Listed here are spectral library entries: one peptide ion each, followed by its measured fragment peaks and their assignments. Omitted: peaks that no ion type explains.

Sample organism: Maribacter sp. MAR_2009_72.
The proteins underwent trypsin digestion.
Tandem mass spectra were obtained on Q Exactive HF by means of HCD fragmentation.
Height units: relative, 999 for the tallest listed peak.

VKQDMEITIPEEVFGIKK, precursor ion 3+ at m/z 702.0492
pk 147.113 151 "y1"
pk 228.170 68 "b2"
pk 356.147 117 "PEE internal"
pk 445.317 80 "y4"
pk 464.230 71 "b8-H2O^2"
pk 523.798 440 "y9^2"
pk 592.383 112 "y5"
pk 659.305 84 "PEEVFG internal"
pk 691.441 68 "y6"
pk 731.336 121 "b6"
pk 820.503 141 "y7"
pk 844.420 144 "b7"
pk 927.460 269 "b8-H2O"
pk 945.466 261 "b8"
pk 949.540 160 "y8"
pk 1046.588 999 "y9"
pk 1058.555 132 "b9"
Estimated confidence: near certain

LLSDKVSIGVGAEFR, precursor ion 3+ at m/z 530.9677
pk 120.081 230 "immonium F"
pk 175.119 251 "y1"
pk 199.181 707 "a2"
pk 227.175 289 "b2"
pk 244.129 84 "DK internal"
pk 322.187 326 "y2"
pk 416.226 95 "y8-NH3^2"
pk 430.227 150 "SDKV internal"
pk 451.232 129 "y3"
pk 522.267 154 "y4"
pk 579.288 999 "y5"
pk 678.356 170 "y6"
pk 682.860 170 "y13^2"
pk 735.376 635 "y7"
pk 743.429 127 "b7"
pk 913.539 157 "b9"
pk 935.490 458 "y9"
pk 1034.569 262 "y10"
Estimated confidence: near certain

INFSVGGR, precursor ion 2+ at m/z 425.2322
pk 72.081 221 "immonium V"
pk 86.097 999 "immonium L/I"
pk 87.056 28 "immonium N"
pk 120.081 125 "immonium F"
pk 158.094 17 "y1-NH3"
pk 175.119 41 "y1"
pk 200.139 55 "a2"
pk 211.108 61 "b2-NH3"
pk 228.134 177 "b2"
pk 234.124 31 "NF-CO internal"
pk 262.119 16 "NF internal"
pk 289.161 97 "y3"
pk 358.177 17 "b3-NH3"
pk 388.230 104 "y4"
pk 475.262 171 "y5"
pk 622.330 165 "y6"
pk 736.372 51 "y7"
Estimated confidence: near certain